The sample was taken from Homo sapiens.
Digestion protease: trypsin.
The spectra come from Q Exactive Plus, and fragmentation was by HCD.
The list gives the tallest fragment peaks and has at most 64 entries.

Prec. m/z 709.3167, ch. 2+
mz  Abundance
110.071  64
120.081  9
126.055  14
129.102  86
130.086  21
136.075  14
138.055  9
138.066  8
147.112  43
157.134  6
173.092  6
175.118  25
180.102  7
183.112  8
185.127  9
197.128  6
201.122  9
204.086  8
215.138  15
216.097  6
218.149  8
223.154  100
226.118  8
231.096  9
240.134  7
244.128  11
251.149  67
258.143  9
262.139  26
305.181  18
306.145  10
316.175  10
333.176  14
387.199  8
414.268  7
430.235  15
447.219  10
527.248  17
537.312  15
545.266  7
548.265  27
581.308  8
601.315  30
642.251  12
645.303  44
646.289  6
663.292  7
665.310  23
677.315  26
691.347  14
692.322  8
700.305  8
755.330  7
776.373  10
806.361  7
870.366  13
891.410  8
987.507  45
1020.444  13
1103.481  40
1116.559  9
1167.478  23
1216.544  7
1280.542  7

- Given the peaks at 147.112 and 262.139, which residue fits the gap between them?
  Delta = 115.027; match: aspartate (D) (residue mass 115.027).

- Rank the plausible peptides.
    HIM[+15.9949]EDLDTNADK (very strong, 99%)

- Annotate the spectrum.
  110.071 (imm. H), 129.102 (y1-H2O), 130.086 (y1-NH3), 147.112 (y1), 216.097 (internal TN), 223.154 (a2), 244.128 (y2-H2O), 251.149 (b2), 262.139 (y2), 333.176 (y3), 447.219 (y4), 548.265 (y5), 642.251 (b5), 663.292 (y6), 677.315 (precursor-CH4SO^2+), 700.305 (precursor-H2O^2+), 755.330 (b6), 776.373 (y7), 806.361 (b7-CH4SO), 870.366 (b7), 891.410 (y8), 1020.444 (y9), 1103.481 (y10-CH4SO), 1167.478 (y10)

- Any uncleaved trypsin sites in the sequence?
  No site was missed.

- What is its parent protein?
  Protein S100-A9 (S100A9, P06702), residues 61 to 72.

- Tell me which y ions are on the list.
  y1, y2, y3, y4, y5, y6, y7, y8, y9 and y10.